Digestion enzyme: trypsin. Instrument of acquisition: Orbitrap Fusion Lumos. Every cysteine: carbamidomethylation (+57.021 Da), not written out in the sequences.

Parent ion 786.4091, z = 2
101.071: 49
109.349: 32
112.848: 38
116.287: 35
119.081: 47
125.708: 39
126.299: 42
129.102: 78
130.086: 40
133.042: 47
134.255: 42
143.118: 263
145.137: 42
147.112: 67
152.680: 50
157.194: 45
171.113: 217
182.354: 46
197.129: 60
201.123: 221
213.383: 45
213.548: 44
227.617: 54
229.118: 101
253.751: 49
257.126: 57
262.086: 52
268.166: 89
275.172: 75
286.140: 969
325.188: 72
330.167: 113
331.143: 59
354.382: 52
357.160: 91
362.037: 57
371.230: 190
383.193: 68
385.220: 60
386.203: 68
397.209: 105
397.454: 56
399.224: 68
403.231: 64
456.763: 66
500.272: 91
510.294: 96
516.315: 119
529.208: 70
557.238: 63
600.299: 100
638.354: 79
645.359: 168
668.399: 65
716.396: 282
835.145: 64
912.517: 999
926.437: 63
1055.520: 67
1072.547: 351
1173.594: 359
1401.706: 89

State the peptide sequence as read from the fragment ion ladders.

The precursor ion (m/z 786.4091, charge 2+) has a neutral mass of 1570.804 Da.

Start at 19.018 (water plus a proton) and follow the y series from the C-terminus:
y1 147.112: +128.094 = K
y2 275.172: +128.060 = Q
y3 403.231: +128.059 = Q
y4 516.315: +113.084 = L/I
y5 645.359: +129.044 = E
y6 716.396: +71.037 = A
y8 912.517: +196.121 = a mass that would fit P + V
y9 1072.547: +160.030 = C(+57.02)
y10 1173.594: +101.047 = T
y12 1401.706: +228.112 = a mass that would fit D + L/I, or E + V, or M + P
Subtract the last y ion from the whole peptide (MH+): 170.10 = a mass that would fit A + V, or G + L/I

b ladder, starting at 1.007 for a proton, read from the N-terminus:
b2 171.113: +170.106 = a mass that would fit A + V, or G + L/I
b3 286.140: +115.027 = D
b4 399.224: +113.084 = L/I
b5 500.272: +101.048 = T

Putting the steps together: {170.106}DLTC{196.121}AELQQK. This is not a full sequence. I and L are not distinguished.

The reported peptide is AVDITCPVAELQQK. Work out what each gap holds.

170.106 = AV (calculated 170.106)
196.121 = PV (calculated 196.121)
Total: 1570.802 Da calculated, 1570.804 Da from the precursor.

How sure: very strong
Fragment annotation:
912.517,y8
286.140,b3
1173.594,y10
1072.547,y9
716.396,y6
143.118,a2
201.123,DI-CO internal
171.113,b2
371.230,a4
645.359,y5
516.315,y4
330.167,DIT internal
397.209,PVAE internal
229.118,DI internal
510.294,PVAEL internal
357.160,CPV internal
500.272,b5
1401.706,y12
268.166,PVA internal
638.354,PVAELQ internal
129.102,y1-H2O
275.172,y2
399.224,b4
386.203,y3-NH3
147.112,y1
1055.520,y9-NH3
456.763,y8^2
403.231,y3
197.129,PV internal
385.220,y3-H2O
257.126,QQ internal
262.086,TC internal
101.071,imm Q
133.042,imm C(cam)
130.086,y1-NH3